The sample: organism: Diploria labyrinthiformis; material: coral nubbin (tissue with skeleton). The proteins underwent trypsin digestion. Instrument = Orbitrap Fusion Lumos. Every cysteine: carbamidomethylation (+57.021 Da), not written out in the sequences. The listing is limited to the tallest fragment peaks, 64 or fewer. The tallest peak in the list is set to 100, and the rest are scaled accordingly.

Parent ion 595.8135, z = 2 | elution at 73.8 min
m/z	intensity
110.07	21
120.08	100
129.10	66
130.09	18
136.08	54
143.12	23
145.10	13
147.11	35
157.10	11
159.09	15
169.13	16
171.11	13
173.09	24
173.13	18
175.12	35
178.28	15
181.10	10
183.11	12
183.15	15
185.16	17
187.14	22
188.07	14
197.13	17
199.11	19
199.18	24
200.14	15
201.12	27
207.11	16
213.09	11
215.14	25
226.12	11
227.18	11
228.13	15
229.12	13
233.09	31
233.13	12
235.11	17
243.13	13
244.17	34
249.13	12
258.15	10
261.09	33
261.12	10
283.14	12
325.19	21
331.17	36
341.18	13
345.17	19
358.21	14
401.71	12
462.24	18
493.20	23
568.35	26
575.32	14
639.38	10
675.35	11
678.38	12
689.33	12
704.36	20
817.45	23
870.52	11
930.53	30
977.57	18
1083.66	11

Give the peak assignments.
147.11 = y1; 462.24 = y3; 575.32 = y4; 704.36 = y5; 817.45 = y6; 930.53 = y7; 261.09 = b2; 129.10 = y1-H2O; 130.09 = y1-NH3; 258.15 = y2-H2O; 233.09 = a2; 159.09 = immonium W

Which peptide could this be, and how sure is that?
MELLELWEK, probability 0.99

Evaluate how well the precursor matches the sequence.
The calculated m/z equals 595.8099; accordingly, the error equals +6.0 ppm.